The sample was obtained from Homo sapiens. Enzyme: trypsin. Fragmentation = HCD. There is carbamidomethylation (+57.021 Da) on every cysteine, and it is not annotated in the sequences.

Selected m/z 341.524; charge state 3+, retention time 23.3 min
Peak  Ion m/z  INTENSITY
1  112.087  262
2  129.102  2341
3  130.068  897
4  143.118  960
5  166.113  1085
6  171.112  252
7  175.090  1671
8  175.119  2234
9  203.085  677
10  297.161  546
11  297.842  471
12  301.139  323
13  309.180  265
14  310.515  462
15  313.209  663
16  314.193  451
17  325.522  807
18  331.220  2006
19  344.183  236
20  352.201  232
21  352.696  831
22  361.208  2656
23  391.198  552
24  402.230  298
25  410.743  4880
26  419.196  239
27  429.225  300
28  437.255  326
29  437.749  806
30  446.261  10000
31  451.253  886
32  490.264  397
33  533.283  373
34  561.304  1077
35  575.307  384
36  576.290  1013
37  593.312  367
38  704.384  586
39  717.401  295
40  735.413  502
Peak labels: 175.119 -> y1; 331.220 -> y2; 166.113 -> y2++; 593.312 -> y4; 297.161 -> y4++; 361.208 -> y5++; 410.743 -> y6++; 446.261 -> y7++; 297.842 -> y7+++; 203.085 -> b2; 313.209 -> y2-H2O; 314.193 -> y2-NH3; 575.307 -> y4-H2O; 576.290 -> y4-NH3; 704.384 -> y5-NH3; 352.201 -> y5-H2O++; 352.696 -> y5-NH3++; 402.230 -> y6-NH3++; 437.255 -> y7-H2O++; 437.749 -> y7-NH3++; 175.090 -> a2; 143.118 -> int(AV-CO); 171.112 -> int(AV); 391.198 -> int(KFD); 490.264 -> int(VKFD); 112.087 -> immonium R-NH3
Plausible peptides:
* MAVKFDRR (confident)
Modified residues: none
Calculated mass: 1021.5491 Da
Measured neutral mass: 1021.550 Da